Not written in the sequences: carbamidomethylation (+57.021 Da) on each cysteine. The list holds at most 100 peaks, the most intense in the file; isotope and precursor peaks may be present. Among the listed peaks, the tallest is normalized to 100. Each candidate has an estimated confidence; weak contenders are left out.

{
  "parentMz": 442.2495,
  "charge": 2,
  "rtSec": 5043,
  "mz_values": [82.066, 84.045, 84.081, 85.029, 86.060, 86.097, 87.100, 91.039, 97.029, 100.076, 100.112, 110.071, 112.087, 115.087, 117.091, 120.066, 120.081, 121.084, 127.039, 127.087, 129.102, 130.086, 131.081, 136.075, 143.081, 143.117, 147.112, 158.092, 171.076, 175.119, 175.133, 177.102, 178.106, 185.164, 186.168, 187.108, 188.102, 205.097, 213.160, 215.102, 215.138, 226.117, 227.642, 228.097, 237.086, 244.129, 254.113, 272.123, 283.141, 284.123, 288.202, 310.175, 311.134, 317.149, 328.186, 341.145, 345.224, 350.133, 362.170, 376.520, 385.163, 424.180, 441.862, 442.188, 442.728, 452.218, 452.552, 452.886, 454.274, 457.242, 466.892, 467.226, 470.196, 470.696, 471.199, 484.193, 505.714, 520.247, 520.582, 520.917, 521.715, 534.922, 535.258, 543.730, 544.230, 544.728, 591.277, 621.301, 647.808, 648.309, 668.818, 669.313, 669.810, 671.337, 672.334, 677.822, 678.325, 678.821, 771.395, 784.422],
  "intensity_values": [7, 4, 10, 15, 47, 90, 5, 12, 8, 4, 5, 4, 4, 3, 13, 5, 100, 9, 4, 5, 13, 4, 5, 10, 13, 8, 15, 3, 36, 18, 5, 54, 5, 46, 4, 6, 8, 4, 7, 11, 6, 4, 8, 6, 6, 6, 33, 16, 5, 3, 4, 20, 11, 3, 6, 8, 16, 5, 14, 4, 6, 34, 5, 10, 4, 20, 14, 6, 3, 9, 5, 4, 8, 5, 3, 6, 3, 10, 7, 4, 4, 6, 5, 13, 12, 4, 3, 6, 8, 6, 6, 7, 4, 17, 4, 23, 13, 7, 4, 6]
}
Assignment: VIDVFYK (90%)
Monoisotopic mass: 882.4851 Da
Explained intensity: 34%
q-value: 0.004
Order not fixed by the main ion series: none
Annotation: 147.11 [y1]; 310.18 [y2]; 457.24 [y3]; 671.34 [y5]; 784.42 [y6]; 213.16 [b2]; 328.19 [b3]; 129.10 [y1-H2O]; 130.09 [y1-NH3]; 185.16 [a2]; 362.17 [int DVF]; 84.08 [imm(K-NH3)]; 86.10 [imm(L/I)]; 120.08 [imm(F)]; 136.08 [imm(Y)]; 87.10 [imm(L/I) isotope]; 121.08 [imm(F) isotope]; 186.17 [a2 isotope]; 672.33 [y5 isotope]

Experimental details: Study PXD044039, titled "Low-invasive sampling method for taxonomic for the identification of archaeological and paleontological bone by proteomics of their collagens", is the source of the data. Recorded for this sample: material: bone. The digesting enzyme was trypsin. MS/MS acquired on Q Exactive Plus.